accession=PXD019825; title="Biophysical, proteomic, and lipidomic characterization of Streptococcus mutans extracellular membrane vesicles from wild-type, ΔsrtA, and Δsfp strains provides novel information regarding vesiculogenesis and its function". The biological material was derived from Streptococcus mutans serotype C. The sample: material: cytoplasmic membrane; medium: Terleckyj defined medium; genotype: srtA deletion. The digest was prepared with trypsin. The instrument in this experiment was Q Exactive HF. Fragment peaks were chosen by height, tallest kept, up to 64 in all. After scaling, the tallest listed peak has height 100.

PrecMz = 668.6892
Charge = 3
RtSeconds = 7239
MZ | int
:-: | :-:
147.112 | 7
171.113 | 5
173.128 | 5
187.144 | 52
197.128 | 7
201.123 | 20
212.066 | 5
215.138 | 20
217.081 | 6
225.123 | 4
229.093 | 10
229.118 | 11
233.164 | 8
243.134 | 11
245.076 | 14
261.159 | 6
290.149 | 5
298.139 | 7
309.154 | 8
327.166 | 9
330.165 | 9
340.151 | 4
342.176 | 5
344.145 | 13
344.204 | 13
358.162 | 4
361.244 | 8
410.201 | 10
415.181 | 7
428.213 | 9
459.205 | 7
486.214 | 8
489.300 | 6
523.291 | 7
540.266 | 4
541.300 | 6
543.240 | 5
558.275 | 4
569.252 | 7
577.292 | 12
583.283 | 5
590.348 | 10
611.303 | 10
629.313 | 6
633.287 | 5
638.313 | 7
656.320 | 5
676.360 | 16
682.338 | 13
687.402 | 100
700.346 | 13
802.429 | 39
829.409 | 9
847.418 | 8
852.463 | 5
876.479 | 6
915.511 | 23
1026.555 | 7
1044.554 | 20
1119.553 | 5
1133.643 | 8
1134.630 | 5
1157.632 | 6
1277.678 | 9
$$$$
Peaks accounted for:
147.112  y1
171.113  int(VA)
187.144  a2
197.128  b2-H2O
215.138  b2
217.081  int(DE-CO)
225.123  int(LE-H2O)
233.164  int(FL-CO)
243.134  int(LE)
245.076  int(DE)
261.159  int(FL)
290.149  int(AAF)
309.154  int(PTQ-H2O)
327.166  int(PTQ)
330.165  b3
340.151  int(IDE-H2O)
344.145  int(DEV)
344.204  y6++
358.162  int(IDE)
361.244  y3
415.181  int(DEVA)
428.213  int(PTQT)
459.205  b4
489.300  y4
540.266  b5-H2O
541.300  int(PTQTI)
558.275  b5
590.348  y5
611.303  b6-H2O
629.313  b6
682.338  b7-H2O
687.402  y6
700.346  b7
802.429  y7
829.409  b8-H2O
847.418  b8
915.511  y8
1044.554  y9
1157.632  y10
Likeliest peptide: TIDEVAAFLEIDPTQTIK
Probability correct: 0.99
Modified residues: none
Chemical formula: C90H146N20O31
Calculated mass: 2003.0463 Da
Bond coverage: 15 of 17
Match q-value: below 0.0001
Order not shown by the fragments: T1-I2, T16-I17
Another precursor seems to contribute: DLTTDLLINESIVTTEAR (3+, m/z 668.69): b2 229.118, y5 577.292, y6 676.360, y8 876.479, y10 1119.553